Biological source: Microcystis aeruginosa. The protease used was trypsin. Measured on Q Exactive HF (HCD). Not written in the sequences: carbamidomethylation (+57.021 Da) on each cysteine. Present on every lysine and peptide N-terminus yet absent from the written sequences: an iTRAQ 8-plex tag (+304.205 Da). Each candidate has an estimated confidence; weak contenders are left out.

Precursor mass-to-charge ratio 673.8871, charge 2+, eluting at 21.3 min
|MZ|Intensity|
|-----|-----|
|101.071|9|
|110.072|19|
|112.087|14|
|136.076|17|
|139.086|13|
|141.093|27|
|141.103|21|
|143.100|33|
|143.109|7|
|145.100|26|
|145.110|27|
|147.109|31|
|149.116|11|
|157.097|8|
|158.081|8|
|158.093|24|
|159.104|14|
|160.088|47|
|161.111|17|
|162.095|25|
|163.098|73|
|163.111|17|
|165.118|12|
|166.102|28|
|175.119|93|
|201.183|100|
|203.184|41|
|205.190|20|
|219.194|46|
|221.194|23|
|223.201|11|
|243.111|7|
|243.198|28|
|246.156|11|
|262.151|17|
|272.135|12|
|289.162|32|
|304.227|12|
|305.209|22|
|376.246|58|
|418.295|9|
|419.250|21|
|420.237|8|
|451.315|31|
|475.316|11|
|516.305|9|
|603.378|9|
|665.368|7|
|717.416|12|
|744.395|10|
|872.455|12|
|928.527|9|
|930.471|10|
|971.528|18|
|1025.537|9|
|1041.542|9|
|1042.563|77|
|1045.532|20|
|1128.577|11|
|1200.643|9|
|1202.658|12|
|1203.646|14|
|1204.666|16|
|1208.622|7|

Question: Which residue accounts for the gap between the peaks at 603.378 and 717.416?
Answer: Delta = 114.038; match: asparagine (N) (residue mass 114.043).

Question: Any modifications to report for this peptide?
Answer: No reportable modification.

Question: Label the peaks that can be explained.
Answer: 175.119 = y1, 289.162 = y2, 744.395 = y6, 872.455 = y7, 971.528 = y8, 376.246 = b1, 475.316 = b2, 603.378 = b3, 717.416 = b4, 158.093 = y1-17, 272.135 = y2-17, 665.368 = prec-17^2+, 101.071 = imm Q, 112.087 = imm R-17, 305.209 = intact tag

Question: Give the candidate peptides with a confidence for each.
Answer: AVQNVIENR [0.99]

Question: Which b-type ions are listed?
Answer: b1, b2, b3 and b4.